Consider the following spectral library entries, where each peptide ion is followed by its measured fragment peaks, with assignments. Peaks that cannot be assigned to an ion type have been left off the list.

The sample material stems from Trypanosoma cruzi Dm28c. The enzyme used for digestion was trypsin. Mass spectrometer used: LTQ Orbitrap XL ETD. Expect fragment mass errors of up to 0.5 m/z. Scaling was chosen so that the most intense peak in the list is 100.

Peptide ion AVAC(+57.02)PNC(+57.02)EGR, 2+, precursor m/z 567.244
366.75=12 <y6^2+>
402.21=9 <b4>
446.94=40 <y7^2+>
482.36=51 <y8^2+>
499.42=12 <b5>
732.35=100 <y6>
733.40=24 <y6 isotope>
892.42=13 <y7>
963.48=19 <y8>
Posterior probability: 99%

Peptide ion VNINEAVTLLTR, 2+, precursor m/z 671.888
389.34=46 <y3>
502.50=31 <y4>
542.52=21 <a5>
570.40=35 <b5>
603.50=100 <y5>
604.41=37 <y5 isotope>
622.52=23 <y11^2+>
624.45=22 <b6-NH3>
641.28=34 <b6>
702.56=62 <y6>
740.47=31 <b7>
773.61=70 <y7>
774.55=25 <y7 isotope>
902.66=33 <y8>
1016.61=90 <y9>
1017.61=38 <y9 isotope>
1129.80=31 <y10>
1130.76=23 <y10 isotope>
Posterior probability: 99%

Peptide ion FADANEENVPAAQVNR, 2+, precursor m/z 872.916
289.13=2 <y2>
388.22=3 <y3>
516.35=7 <y4>
587.38=7 <y5>
631.36=2 <b6-NH3>
640.41=1 <y6-H2O>
658.46=3 <y6>
738.50=4 <y7-NH3>
755.46=100 <y7>
756.44=28 <y7 isotope>
777.27=3 <b7>
968.58=9 <y9>
969.55=3 <y9 isotope>
972.41=4 <b9-H2O>
973.42=18 <b9-NH3>
974.40=7 <b9-NH3 isotope>
990.43=26 <b9>
991.51=9 <b9 isotope>
1097.58=8 <y10>
1098.68=3 <y10 isotope>
1158.50=2 <b11>
1226.68=4 <y11>
1229.54=3 <b12>
1230.68=2 <b12 isotope>
1357.64=2 <b13>
Posterior probability: 99%

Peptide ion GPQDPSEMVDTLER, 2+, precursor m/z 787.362
398.29=50 <b4>
518.37=27 <y4>
588.99=23 <y10^2+>
633.30=94 <y5>
634.47=26 <y5 isotope>
710.33=37 <y12^2+>
732.58=17 <y6>
863.51=37 <y7>
992.62=25 <y8>
1079.61=21 <y9>
1176.68=100 <y10>
1177.72=36 <y10 isotope>
1291.70=41 <y11>
1292.63=26 <y11 isotope>
Posterior probability: 99%